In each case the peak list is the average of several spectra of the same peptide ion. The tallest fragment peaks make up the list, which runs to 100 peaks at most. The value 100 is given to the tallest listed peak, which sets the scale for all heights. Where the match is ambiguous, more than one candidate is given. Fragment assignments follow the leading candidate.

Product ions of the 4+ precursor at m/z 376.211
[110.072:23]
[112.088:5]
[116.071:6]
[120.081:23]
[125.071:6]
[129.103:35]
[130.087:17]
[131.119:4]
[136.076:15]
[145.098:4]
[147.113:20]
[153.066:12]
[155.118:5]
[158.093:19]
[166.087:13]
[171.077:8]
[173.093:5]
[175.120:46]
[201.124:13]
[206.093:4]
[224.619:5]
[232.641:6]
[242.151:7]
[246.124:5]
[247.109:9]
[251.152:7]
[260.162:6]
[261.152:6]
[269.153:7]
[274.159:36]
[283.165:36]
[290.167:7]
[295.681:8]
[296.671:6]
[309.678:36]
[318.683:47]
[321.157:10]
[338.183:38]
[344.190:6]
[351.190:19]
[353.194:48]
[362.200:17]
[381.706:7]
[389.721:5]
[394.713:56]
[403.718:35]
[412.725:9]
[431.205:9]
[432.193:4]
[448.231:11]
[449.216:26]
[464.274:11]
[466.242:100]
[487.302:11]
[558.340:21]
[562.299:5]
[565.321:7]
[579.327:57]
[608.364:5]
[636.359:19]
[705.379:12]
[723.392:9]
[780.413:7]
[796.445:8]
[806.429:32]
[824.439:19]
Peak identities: 110.072 = imm H, 112.088 = imm R-NH3, 136.076 = imm Y, 145.098 = int. TA-CO, 158.093 = y1-NH3, 173.093 = int. TA, 175.120 = y1, 201.124 = int. TV, 232.641 = b4^2, 242.151 = int. IQ, 251.152 = int. HL, 274.159 = b5-H2O^2, 283.165 = b5^2, 290.167 = y4^2, 309.678 = b6-H2O^2, 318.683 = b6^2, 321.157 = y2-NH3, 338.183 = y2, 351.190 = b3, 353.194 = b7-H2O^2, 362.200 = b7^2, 403.718 = b8-H2O^2, 412.725 = b8^2, 448.231 = y3-H2O, 449.216 = y3-NH3, 464.274 = b4, 466.242 = y3, 562.299 = y4-NH3, 565.321 = b5, 579.327 = y4, 608.364 = a6, 636.359 = b6, 705.379 = b7-H2O, 723.392 = b7, 796.445 = a8, 806.429 = b8-H2O, 824.439 = b8
Call: RGHLTASTVIQYR
ID confidence: 99%
Also possible: none
Modifications: none
Formula: C65H108N22O19
Theoretical neutral mass: 1500.8161 Da
Bonds covered: 10 of 12
Taxon: Escherichia coli

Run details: The sample was prepared from Escherichia coli. Ion dissociation was performed by HCD.